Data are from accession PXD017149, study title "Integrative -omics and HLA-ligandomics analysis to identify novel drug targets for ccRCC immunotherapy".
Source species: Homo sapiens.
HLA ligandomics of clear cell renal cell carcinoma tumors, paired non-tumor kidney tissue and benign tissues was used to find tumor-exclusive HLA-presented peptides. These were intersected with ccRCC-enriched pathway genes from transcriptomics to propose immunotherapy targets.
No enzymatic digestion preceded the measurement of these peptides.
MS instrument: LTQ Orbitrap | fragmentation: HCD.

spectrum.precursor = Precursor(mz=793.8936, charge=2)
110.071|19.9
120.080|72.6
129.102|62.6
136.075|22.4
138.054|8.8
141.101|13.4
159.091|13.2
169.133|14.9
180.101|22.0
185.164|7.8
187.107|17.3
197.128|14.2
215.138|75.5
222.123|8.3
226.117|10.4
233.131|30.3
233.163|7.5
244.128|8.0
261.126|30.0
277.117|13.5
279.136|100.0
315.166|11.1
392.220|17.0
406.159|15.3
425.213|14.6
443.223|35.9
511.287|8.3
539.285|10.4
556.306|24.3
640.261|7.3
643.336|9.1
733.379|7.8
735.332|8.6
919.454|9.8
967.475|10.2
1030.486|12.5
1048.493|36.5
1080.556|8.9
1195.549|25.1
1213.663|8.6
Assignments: y2 +M[Oxidation]L 279.136 | y3 +I 392.220 | y4 +F 539.285 | b3 +ADK 315.166 | b4 +Q 443.223 | b5 +L 556.306 | b6 +S 643.336 | b8 +FE 919.454 | b9 +E 1048.493 | b10 +F 1195.549 | y2-CH4SO 215.138 | y2-H2O 261.126 | y8-CH4SO 967.475 | y9-CH4SO 1080.556 | b4-H2O 425.213 | b9-H2O 1030.486 | internal DK 244.128 | internal FE 277.117 | internal FEE 406.159 | F immonium 120.080
Candidate sequences:
1. ADKQLSFEEFIM[Oxidation]L (confidence 99%)
Monoisotopic mass: 1585.7698 Da
Error: +1.8 ppm
Explained intensity: 63%
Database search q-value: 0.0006
Protein: Protein S100-A9 (S100A9, P06702)
Position in protein: 70-82
Precursor neutral mass: 1585.773 Da